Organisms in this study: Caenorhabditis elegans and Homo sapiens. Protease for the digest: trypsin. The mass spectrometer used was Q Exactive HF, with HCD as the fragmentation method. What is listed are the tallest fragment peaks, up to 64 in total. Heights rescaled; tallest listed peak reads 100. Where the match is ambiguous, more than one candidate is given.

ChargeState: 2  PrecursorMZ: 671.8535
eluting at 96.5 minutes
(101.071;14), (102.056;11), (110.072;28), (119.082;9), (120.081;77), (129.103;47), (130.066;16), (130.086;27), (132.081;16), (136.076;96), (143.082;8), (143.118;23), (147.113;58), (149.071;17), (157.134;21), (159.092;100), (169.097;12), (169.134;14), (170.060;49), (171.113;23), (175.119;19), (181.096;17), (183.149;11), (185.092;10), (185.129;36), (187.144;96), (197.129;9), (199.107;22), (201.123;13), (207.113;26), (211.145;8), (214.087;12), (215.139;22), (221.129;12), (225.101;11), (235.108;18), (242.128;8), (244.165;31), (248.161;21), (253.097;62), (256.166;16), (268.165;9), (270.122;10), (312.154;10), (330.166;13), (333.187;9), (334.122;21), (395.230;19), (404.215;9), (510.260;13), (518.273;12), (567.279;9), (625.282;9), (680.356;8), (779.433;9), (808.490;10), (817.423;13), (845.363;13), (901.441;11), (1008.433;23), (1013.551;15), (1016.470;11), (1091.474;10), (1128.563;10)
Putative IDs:
#1 TIDPVDLAHAYK: 90%
Elemental formula: C61H95N15O19
Precursor mass error: -0.3 ppm
Share of listed intensity explained: 32%
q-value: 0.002
Source protein: p-GlycoProtein related (pgp-5, Q17645)
Location: 76-87
Protein's organism: Caenorhabditis elegans
Fragment annotation: H immonium at 110.072; y1-H2O+ at 129.103; y1-NH3+ at 130.086; Y immonium at 136.076; y1+ at 147.113; a2+ at 187.144; b2-H2O+ at 197.129; b2+ at 215.139; b3-H2O+ at 312.154; b3+ at 330.166; y4+ at 518.273; y7+ at 817.423; y9+ at 1013.551; y10+ at 1128.563